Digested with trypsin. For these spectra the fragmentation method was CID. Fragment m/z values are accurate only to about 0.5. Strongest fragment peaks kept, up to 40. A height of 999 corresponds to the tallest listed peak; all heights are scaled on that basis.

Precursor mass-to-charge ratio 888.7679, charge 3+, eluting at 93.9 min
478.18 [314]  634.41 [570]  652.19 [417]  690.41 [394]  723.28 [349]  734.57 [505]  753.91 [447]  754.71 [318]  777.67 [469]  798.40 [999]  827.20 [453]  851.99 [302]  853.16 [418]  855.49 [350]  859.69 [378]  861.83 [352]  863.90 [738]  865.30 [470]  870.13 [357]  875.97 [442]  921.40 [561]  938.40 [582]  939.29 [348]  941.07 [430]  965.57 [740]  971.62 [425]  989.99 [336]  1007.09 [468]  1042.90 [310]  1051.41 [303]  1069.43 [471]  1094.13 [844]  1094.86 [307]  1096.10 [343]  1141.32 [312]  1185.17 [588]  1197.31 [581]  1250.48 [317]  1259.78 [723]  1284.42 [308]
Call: FEALAAHDALVELSGAMNTAACSLMK (confident, 99%)
PTMs: none
Monoisotopic mass: 2663.2757 Da
Error: +2.3 ppm
Backbone bonds with an ion: 9 of 25
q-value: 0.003
Annotated peaks:
478.18 [314](y4)  634.41 [570](?)  652.19 [417](y6)  690.41 [394](?)  723.28 [349](y7)  734.57 [505](b14(2+))  753.91 [447](?)  754.71 [318](?)  777.67 [469](?)  798.40 [999](b16(2+))  827.20 [453](?)  851.99 [302](?)  853.16 [418](?)  855.49 [350](?)  859.69 [378](?)  861.83 [352](?)  863.90 [738](b17(2+))  865.30 [470](?)  870.13 [357](y17(2+))  875.97 [442](?)  921.40 [561](?)  938.40 [582](y9)  939.29 [348](y9+i)  941.07 [430](?)  965.57 [740](?)  971.62 [425](b19(2+))  989.99 [336](?)  1007.09 [468](b20(2+))  1042.90 [310](b21(2+))  1051.41 [303](?)  1069.43 [471](y10)  1094.13 [844](b22(2+))  1094.86 [307](?)  1096.10 [343](?)  1141.32 [312](?)  1185.17 [588](?)  1197.31 [581](y12)  1250.48 [317](?)  1259.78 [723](?)  1284.42 [308](y13)